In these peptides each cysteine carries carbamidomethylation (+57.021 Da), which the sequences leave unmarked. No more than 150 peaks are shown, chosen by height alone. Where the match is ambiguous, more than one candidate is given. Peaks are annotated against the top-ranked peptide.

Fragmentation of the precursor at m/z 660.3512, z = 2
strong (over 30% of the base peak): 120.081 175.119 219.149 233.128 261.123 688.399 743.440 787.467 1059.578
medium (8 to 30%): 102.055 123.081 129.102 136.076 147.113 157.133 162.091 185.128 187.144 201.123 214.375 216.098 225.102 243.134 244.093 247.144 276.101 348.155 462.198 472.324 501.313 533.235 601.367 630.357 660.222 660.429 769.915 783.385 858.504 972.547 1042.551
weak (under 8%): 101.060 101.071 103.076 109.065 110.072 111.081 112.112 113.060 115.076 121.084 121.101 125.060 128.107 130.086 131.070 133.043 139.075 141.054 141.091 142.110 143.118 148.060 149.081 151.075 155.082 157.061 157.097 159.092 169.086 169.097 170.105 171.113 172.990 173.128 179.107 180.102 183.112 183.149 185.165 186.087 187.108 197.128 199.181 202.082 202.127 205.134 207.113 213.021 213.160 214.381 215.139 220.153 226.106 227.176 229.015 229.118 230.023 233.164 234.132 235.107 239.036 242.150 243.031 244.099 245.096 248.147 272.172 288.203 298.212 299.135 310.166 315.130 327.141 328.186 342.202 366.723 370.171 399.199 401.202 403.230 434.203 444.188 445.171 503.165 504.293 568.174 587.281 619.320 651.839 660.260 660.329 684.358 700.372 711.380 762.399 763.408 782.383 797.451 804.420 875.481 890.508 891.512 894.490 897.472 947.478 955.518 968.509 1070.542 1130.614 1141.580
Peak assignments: y_9 (1059.578) | b_2 (261.123) | y_6 (787.467) | y_1 (175.119) | b_5 (533.235) | y_8 (972.547) | y_9-NH3 (1042.551) | b_3 (348.155) | immonium E (102.055) | immonium Q (101.071) | b_2-CH4SO (197.128) | parent-NH3 2+ (651.839) | y_8-NH3 (955.518)
Hits:
1. M[Oxidation]ISGQKLEIER	possible

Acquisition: The sample under study is from Homo sapiens. Recorded for this sample: strain: U2OS; material: cell lysate pull-down (bound fraction); extract: nanotrap immunoprecipitation. The proteins underwent trypsin digestion. The data come from Q Exactive HF. Peaks come from MaxQuant's processed lists, in which most multiply charged fragments are given as 1+.